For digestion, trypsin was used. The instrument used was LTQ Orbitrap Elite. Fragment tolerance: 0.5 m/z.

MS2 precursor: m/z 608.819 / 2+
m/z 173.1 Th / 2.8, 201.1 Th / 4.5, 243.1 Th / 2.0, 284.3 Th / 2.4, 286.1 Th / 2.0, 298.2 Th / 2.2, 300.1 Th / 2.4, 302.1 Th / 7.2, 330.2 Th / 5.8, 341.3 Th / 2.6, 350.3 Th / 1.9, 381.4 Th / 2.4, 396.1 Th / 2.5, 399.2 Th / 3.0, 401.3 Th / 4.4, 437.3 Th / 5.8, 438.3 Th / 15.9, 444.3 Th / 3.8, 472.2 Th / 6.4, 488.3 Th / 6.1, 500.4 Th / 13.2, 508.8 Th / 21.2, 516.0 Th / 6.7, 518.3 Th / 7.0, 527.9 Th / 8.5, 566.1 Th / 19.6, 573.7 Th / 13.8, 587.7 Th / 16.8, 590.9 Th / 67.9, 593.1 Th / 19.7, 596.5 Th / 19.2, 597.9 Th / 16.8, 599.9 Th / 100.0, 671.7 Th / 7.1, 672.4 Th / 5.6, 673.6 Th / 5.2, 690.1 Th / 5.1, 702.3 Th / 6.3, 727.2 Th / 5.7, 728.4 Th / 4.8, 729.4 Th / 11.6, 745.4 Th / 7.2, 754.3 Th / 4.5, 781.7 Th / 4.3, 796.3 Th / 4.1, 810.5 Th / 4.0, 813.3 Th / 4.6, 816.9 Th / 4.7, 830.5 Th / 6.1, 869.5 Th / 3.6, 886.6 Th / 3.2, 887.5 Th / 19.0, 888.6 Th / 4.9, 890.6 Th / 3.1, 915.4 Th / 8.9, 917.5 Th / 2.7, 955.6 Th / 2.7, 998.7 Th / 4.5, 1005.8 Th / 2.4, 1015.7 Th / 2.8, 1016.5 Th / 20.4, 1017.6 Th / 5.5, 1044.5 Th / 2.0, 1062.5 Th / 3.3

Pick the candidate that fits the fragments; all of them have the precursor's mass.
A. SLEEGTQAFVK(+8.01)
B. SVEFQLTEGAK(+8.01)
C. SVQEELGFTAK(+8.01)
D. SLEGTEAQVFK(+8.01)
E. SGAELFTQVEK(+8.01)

Option: D; peptide: SLEGTEAQVFK(+8.01). b and y ions matched in the spectrum: 13 for A, 4 for B, 5 for C, 15 for D and 2 for E.

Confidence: highly likely
Identified fragments:
173.1: a2
201.1: b2
284.3: y2-18
330.2: b3
401.3: y3
444.3: y8(2+)
488.3: b5
508.8: y9(2+)
599.9: precursor-18(2+)
729.4: y6
830.5: y7
869.5: y8-18
887.5: y8
888.6: y8+i
915.4: b9
1016.5: y9
1017.6: y9+i
1044.5: b10-18
1062.5: b10